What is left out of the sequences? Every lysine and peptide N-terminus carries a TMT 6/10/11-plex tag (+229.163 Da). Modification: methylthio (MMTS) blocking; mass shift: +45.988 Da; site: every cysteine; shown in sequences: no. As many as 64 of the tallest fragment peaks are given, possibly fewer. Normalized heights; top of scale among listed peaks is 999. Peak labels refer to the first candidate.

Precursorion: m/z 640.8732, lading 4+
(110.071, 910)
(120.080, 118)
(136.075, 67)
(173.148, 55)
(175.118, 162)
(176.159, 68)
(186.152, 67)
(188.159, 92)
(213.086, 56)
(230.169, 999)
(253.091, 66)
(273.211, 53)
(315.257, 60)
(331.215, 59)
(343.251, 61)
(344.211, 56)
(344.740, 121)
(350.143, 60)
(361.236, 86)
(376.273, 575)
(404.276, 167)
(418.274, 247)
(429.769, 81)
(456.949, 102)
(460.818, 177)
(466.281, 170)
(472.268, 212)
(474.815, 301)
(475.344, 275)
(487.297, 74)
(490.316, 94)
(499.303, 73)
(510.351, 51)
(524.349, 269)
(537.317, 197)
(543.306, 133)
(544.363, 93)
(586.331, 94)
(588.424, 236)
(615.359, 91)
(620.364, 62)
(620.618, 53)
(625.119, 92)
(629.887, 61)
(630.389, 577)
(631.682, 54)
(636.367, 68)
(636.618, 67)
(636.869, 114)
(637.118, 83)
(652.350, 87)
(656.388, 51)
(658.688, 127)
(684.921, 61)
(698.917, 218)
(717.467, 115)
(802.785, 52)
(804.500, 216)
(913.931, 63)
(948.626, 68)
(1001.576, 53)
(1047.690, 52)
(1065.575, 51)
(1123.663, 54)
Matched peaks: Imm-H at 110.071; Imm-F at 120.080; internal PD at 213.086; tag ion at 230.169; internal DH at 253.091; b1 at 331.215; b2(2+) at 344.740; internal PDH at 350.143; y1 at 376.273; b3(2+) at 418.274; b8(3+) at 466.281; b4(2+) at 474.815; y2 at 475.344; b9(3+) at 499.303; b5(2+) at 524.349; b10(3+) at 537.317; b11(3+) at 586.331; y3 at 588.424; b7(2+) at 630.389; parent-H2O(4+) at 636.367; parent-NH3(4+) at 636.618; parent-NH3(4+) 13C at 636.869; parent-NH3(4+) 13C2 at 637.118; b8(2+) at 698.917; y4 at 717.467; y5 at 804.500; b4 at 948.626; y7-CH4SO at 1001.576; b5 at 1047.690; y7 at 1065.575
Shortlist:
1) TKFLVPDHVNM[Oxidation]SELVK (confidence 99%)
Mods: oxidation on M11
Theoretical neutral mass: 2559.4703 Da
Bond coverage: 14 of 15
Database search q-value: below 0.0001
Measured neutral mass: 2559.464 Da
Residues the ladder does not order: P6-D7

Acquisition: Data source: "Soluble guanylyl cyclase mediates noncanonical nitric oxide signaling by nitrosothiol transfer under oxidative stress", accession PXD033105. Species listed for the study: Mus musculus and Rattus norvegicus. enzyme=trypsin. The data come from Q Exactive HF.